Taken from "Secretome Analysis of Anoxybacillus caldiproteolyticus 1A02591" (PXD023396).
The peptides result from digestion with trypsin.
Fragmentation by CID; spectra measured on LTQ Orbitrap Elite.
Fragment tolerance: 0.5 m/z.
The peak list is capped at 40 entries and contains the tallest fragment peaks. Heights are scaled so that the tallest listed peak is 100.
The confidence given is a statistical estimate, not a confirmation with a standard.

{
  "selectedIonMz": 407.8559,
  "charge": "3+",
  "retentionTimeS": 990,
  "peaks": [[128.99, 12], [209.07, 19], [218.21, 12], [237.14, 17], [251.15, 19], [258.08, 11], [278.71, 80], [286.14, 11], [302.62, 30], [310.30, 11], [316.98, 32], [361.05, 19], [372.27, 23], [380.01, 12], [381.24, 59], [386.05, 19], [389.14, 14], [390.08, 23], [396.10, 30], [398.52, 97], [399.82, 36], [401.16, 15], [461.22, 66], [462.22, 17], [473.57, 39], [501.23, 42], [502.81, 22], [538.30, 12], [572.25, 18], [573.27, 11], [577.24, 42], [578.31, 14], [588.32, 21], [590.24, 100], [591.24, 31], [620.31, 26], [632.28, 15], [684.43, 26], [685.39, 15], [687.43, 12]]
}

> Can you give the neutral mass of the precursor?
1220.546 Da. Working: subtract the proton mass 1.00728 from the m/z, then multiply by 3.

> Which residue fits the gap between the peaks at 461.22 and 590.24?
The distance between the peaks is 129.02, which fits the residue mass of glutamate (E), 129.04.

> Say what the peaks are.
590.24 is y5; 461.22 is y4; 381.24 is b6^2+; 501.23 is b4; 316.98 is b5^2+; 591.24 is y5 13C; 372.27 is b6-H2O^2+; 502.81 is b8^2+; 361.05 is y6^2+; 251.15 is b4^2+; 386.05 is b3; 462.22 is y4 13C; 632.28 is b5; 128.99 is y1-H2O; 538.30 is b9^2+; 218.21 is y2; 258.08 is b2

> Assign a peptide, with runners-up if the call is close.
1. TRQDMENEAK	secure

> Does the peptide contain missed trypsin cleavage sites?
1 left uncut: after R2.

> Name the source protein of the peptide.
Flotillin (HNR31_003644, A0A7V9ZA20), residues 126 to 135.

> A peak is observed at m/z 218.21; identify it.
Ion: y2. m/z: 218.21. Corresponds to the last 2 residues (AK), charge 1+.

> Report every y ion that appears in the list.
y2, y4, y5 and y6.